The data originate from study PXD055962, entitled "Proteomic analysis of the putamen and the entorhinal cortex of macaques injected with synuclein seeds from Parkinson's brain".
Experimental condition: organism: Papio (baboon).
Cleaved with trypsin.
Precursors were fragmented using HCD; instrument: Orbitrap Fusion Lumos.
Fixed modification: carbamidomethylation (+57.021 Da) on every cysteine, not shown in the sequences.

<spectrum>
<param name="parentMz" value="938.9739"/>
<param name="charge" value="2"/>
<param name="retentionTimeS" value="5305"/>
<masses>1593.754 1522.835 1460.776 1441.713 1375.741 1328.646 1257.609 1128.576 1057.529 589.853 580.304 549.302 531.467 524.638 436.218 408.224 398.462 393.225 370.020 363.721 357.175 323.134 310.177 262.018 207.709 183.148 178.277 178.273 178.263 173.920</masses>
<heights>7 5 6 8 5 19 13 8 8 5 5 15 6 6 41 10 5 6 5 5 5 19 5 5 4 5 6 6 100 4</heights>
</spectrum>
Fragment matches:
y2 +YK 310.177
y5 +GNV 580.304
y9 1057.529
y10 +A 1128.576
y11 +E 1257.609
y12 +A 1328.646
b3 +[-17.0265]-QNP 323.134
b4 +L 436.218
b5 +L 549.302
a4 408.224
Assignment: [-17.0265]-QNPLLAEAYSNLGNVYK
Confidence: 0.99
Other contenders: none
PTMs: cyclisation to pyroglutamate on the N-terminus | Molecular formula: C85H129N21O27 | Monoisotopic mass: 1875.9367 Da | Intensity explained: 41% | Protein match: UDP-N-acetylglucosamine--peptide N-acetylglucosaminyltransferase 110 kDa subunit (OGT, A0A096N3Z8) | Residues: 84-100 | Observed mass: 1875.933 Da | Residues the ladder does not order: Q1-P3, Y9-L12, G13-V15, Y16-K17